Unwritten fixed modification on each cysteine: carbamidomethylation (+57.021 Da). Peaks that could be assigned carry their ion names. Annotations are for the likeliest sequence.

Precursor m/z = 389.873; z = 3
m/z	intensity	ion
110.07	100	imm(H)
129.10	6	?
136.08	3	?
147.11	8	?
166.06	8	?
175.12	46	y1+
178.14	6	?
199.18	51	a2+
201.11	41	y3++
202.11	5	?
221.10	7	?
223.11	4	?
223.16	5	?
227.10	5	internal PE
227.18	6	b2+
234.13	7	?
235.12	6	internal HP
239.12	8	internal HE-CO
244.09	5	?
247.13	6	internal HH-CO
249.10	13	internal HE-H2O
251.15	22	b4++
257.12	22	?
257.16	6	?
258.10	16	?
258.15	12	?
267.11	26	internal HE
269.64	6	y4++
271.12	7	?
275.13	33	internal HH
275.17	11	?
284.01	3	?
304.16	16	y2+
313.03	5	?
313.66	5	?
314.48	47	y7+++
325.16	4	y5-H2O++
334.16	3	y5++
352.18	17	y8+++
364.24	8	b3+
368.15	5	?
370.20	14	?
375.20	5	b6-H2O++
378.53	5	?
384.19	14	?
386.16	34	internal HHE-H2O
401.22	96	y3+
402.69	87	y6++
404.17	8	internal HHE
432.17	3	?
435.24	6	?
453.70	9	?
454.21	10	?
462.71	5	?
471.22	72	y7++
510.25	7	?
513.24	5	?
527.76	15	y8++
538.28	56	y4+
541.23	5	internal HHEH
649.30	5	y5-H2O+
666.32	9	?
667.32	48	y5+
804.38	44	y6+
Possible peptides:
1. LLHHEHPER - 0.99
PTMs: none
Theoretical neutral mass: 1166.5945 Da
Cleavages seen: 8 of 8
Source protein: AT-rich interactive domain-containing protein 1B (ARID1B, Q8NFD5)
Residues: 2050-2058
Protein's organism: Homo sapiens

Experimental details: Taxon: Homo sapiens. Spectra were acquired by HCD fragmentation.